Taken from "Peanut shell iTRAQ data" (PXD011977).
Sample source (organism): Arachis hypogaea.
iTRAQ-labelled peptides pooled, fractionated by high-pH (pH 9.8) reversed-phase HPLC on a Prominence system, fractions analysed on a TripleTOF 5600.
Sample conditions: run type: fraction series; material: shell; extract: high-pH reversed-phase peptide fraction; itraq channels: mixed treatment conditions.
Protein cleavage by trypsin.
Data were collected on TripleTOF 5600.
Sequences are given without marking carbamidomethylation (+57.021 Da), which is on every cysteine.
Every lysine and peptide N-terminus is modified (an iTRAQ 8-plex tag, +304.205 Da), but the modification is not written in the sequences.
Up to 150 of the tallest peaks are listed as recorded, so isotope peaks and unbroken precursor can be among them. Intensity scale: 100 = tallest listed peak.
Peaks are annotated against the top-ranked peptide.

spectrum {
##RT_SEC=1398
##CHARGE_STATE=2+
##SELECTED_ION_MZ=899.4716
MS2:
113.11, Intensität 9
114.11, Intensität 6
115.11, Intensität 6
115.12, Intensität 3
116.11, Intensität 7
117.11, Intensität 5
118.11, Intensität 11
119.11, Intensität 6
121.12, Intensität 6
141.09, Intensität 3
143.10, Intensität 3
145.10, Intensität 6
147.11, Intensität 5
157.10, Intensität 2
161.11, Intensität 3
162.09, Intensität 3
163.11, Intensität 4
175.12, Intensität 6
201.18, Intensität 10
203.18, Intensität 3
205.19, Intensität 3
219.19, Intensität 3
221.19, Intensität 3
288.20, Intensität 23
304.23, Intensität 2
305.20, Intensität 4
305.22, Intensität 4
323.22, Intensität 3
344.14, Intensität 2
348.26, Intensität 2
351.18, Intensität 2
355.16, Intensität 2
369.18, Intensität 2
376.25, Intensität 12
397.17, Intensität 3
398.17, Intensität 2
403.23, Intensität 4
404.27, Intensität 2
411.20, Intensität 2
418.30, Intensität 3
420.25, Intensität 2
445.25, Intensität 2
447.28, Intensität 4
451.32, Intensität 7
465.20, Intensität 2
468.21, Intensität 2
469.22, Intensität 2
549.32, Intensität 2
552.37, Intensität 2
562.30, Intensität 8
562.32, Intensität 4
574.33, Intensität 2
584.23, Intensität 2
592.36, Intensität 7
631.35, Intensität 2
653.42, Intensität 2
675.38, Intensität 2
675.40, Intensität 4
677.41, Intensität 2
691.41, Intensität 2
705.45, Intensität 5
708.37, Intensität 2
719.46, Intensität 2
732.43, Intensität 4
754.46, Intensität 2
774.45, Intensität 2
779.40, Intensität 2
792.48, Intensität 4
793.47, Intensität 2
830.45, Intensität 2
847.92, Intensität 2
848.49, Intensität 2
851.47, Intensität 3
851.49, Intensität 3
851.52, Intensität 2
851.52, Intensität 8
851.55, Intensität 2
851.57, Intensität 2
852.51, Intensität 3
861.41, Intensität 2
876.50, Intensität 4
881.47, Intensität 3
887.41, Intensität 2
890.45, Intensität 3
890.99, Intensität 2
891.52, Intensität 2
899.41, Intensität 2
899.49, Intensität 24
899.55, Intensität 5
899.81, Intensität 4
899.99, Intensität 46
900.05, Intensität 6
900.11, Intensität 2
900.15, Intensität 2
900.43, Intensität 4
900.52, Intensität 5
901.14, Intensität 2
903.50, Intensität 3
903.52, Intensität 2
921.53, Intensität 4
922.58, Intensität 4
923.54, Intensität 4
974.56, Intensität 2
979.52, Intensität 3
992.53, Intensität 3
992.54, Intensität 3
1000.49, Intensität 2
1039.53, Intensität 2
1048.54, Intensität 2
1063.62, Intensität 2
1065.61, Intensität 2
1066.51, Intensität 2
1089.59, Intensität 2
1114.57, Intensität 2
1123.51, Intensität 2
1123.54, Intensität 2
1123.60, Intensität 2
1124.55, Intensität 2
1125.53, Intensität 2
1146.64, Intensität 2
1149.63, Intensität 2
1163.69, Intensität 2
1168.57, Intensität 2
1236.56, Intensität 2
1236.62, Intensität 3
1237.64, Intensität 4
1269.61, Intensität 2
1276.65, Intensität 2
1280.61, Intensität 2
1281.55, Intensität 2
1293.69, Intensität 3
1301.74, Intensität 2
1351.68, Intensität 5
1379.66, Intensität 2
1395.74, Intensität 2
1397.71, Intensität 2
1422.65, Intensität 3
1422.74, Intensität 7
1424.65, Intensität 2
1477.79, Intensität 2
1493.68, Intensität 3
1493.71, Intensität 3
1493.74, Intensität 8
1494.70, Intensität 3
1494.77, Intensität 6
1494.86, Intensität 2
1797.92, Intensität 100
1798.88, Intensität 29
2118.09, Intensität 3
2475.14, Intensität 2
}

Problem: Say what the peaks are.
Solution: tag reporter 113.11 | tag reporter 114.11 | tag reporter 115.11 | tag reporter 115.12 | tag reporter 116.11 | tag reporter 117.11 | tag reporter 118.11 | tag reporter 119.11 | tag reporter 121.12 | y1 175.12 | y2 288.20 | b1 376.25 | y3 403.23 | b2 447.28 | b3 562.32 | y5 631.35 | b4 675.40 | b5 732.43 | prec-H2O^2+ 890.45 | b8 1039.53 | y9 1066.51 | y10 1123.54 | y11 1236.62 | b12-NH3 1493.71 | prec 1797.92

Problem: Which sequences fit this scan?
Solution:
  AADLGSGYQLDDIR (99%)

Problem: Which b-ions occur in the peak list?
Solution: b1, b2, b3, b4, b5 and b8.

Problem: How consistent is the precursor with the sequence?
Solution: The calculated m/z equals 899.4678; accordingly, the error equals +4.2 ppm.

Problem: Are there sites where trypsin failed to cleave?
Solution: Zero.